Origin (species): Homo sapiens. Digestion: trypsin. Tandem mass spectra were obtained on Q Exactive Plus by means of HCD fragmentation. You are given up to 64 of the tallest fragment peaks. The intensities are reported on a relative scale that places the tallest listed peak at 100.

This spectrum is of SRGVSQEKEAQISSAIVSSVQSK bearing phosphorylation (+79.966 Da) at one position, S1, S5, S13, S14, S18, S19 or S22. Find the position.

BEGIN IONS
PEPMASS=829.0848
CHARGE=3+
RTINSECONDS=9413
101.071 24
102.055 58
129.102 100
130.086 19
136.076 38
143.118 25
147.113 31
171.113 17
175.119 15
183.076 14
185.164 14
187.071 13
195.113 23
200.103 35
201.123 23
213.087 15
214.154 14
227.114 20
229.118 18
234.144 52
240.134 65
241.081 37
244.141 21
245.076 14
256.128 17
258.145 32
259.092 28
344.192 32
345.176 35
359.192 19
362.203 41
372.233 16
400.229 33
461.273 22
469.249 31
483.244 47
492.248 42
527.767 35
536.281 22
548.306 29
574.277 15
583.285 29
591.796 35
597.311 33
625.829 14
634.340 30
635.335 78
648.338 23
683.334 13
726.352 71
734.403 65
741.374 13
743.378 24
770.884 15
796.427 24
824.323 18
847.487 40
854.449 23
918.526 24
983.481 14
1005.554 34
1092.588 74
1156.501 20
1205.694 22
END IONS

The site is S5: SRGVS[Phospho]QEKEAQISSAIVSSVQSK. ion(s): b2 at 244.141 and b4 at 400.229 | fits: S5 | does not fit: S1. b7 at 824.323 and y11 at 1092.588: consistent with S5, not with S13. It is S5, and not S14, that fits b7 at 824.323, y10 at 1005.554 and y11 at 1092.588.

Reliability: very strong
Peak identities: imm Q (101.07), imm E (102.06), y1-H2O (129.10), y1-NH3 (130.09), y1 (147.11), internal-AQ (200.10), internal-IS (201.12), b2-NH3 (227.11), y2 (234.14), internal-EK-H2O (240.13), b2 (244.14), internal-EK (258.15), y3-H2O (344.19), y3-NH3 (345.18), y7-NH3 2+ (359.19), y3 (362.20), a4 (372.23), b4 (400.23), y4 (461.27), b5-H3PO4 (469.25), b9-H3PO4 2+ (492.25), b10-H3PO4 2+ (527.77), y5 (548.31), b11-H3PO4 2+ (591.80), b6-H3PO4 (597.31), y6 (635.34), b12-H3PO4 2+ (648.34), b7-H3PO4 (726.35), y7 (734.40), b15-H3PO4 2+ (770.88), prec-H3PO4 3+ (796.43), b7 (824.32), y8 (847.49), b8-H3PO4 (854.45), y9 (918.53), b9-H3PO4 (983.48), y10 (1005.55), y11 (1092.59)